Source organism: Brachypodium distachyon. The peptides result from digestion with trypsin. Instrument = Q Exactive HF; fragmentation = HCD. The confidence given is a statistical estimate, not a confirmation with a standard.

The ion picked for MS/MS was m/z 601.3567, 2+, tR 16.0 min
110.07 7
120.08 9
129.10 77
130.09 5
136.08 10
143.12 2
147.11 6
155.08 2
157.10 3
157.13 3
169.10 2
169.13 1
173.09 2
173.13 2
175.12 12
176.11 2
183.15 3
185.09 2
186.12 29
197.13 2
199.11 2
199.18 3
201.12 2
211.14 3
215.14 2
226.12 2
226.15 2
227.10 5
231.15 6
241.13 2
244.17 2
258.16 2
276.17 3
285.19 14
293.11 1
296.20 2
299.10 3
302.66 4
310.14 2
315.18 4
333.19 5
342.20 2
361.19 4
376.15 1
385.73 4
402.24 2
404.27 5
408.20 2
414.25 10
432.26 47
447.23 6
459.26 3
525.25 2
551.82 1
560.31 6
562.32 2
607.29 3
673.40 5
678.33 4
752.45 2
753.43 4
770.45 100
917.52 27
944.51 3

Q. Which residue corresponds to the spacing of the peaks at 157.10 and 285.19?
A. The gap equals 128.09 and corresponds to lysine (K), which has a residue mass of 128.09.

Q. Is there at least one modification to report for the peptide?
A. Negative.

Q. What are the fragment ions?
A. 175.12 [y1]; 447.23 [y4]; 560.31 [y5]; 673.40 [y6]; 770.45 [y7]; 385.73 [y7^2+]; 917.52 [y8]; 459.26 [y8^2+]; 551.82 [y10^2+]; 157.10 [b2]; 285.19 [b3]; 432.26 [b4]; 752.45 [y7-18]; 753.43 [y7-17]; 414.25 [b4-18]; 129.10 [a2]; 404.27 [a4]; 183.15 [int. PL-28]; 186.12 [int. GK]; 211.14 [int. PL]; 276.17 [int. KF]; 333.19 [int. GKF]; 120.08 [F immonium]

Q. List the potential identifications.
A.
  VGKFPLLANSR (prob. 0.99)

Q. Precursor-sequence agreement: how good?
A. Error +0.8 ppm vs. calculated m/z 601.3562.

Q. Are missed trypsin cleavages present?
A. 1 skipped, after K3.